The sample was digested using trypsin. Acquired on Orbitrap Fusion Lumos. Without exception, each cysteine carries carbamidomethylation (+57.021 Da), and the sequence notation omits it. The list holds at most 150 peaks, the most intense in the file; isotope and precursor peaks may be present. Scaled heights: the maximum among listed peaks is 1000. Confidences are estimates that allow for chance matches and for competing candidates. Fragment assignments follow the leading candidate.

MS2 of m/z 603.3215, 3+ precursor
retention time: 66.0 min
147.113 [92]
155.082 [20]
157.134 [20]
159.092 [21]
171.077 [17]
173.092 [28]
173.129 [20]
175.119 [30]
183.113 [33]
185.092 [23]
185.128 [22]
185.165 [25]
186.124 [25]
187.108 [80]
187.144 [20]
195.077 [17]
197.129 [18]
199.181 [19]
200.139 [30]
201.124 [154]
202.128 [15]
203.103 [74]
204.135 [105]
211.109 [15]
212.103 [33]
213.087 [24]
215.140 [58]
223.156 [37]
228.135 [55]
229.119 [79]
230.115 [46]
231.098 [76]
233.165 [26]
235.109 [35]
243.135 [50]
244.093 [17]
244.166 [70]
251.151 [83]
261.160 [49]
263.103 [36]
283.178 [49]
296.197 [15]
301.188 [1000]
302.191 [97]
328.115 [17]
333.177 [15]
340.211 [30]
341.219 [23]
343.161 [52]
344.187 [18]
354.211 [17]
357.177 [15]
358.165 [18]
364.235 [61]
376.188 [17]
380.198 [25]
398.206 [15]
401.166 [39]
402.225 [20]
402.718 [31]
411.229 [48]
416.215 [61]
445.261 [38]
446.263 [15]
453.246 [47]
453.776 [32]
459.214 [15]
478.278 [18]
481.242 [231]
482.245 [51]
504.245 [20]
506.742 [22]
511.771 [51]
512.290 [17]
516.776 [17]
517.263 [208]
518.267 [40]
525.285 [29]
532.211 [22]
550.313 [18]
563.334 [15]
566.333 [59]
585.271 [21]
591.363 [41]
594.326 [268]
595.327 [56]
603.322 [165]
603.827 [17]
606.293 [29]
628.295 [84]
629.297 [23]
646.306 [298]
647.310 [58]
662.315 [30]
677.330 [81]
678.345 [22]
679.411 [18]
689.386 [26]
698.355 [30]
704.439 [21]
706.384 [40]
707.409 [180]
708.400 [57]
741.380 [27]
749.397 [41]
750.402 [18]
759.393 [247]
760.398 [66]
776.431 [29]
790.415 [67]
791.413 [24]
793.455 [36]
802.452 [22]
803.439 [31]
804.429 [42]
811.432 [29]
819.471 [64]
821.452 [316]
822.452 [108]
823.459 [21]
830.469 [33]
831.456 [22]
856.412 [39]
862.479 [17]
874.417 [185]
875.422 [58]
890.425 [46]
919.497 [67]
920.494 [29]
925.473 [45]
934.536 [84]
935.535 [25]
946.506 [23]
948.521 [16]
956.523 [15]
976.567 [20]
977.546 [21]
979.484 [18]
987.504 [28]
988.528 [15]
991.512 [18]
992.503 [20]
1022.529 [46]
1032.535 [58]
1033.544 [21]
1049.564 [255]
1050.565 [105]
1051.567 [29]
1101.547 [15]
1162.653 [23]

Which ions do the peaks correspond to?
[(147.113, "y1 +K"), (204.135, "y2 +G"), (301.188, "y3 +P"), (416.215, "y4 +D"), (517.263, "y5 +T"), (646.306, "y6 +E"), (759.393, "y7 +L"), (380.198, "y7 2+"), (874.417, "y8 +D"), (987.504, "y9 +L"), (1101.547, "y10 +N"), (231.098, "b2 +TE"), (481.242, "b4 +LH"), (594.326, "b5 +I"), (707.409, "b6 +L"), (354.211, "b6 2+"), (821.452, "b7 +N"), (411.229, "b7 2+"), (934.536, "b8 +L"), (1049.564, "b9 +D"), (525.285, "b9 2+"), (1162.653, "b10 +L"), (186.124, "y2-H2O"), (187.108, "y2-NH3"), (283.178, "y3-H2O"), (398.206, "y4-H2O"), (628.295, "y6-H2O"), (741.380, "y7-H2O"), (856.412, "y8-H2O"), (213.087, "b2-H2O"), (803.439, "b7-H2O"), (804.429, "b7-NH3"), (402.225, "b7-H2O 2+"), (402.718, "b7-NH3 2+"), (1032.535, "b9-NH3"), (516.776, "b9-NH3 2+"), (203.103, "a2"), (453.246, "a4"), (566.333, "a5"), (679.411, "a6"), (793.455, "a7"), (603.322, "p 3+"), (155.082, "internal-PG"), (200.139, "internal-LN-CO"), (201.124, "internal-LD-CO"), (215.140, "internal-EL-CO"), (223.156, "internal-LH-CO"), (228.135, "internal-LN"), (229.119, "internal-LD"), (243.135, "internal-EL"), (251.151, "internal-LH"), (341.219, "internal-ILN"), (343.161, "internal-NLD"), (364.235, "internal-LHI"), (478.278, "internal-HILN"), (202.128, "internal-LD-CO 13C"), (302.191, "y3 13C"), (482.245, "b4 13C"), (518.267, "y5 13C"), (595.327, "b5 13C"), (629.297, "y6-H2O 13C"), (647.310, "y6 13C"), (760.398, "y7 13C"), (822.452, "b7 13C"), (823.459, "b7 13C2"), (875.422, "y8 13C"), (935.535, "b8 13C"), (1033.544, "b9-NH3 13C"), (1050.565, "b9 13C"), (1051.567, "b9 13C2")]

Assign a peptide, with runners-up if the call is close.
1) TELHILNLDLETDPGK, 99%

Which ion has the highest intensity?
m/z 301.188: y3, the last 3 residues (PGK), charge 1+.

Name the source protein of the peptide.
Basigin (BSG, A0A6J2CL88), residues 167 to 182.

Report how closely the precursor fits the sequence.
Against the calculated m/z of 603.3194, the error is +3.5 ppm.

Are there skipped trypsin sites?
No missed sites.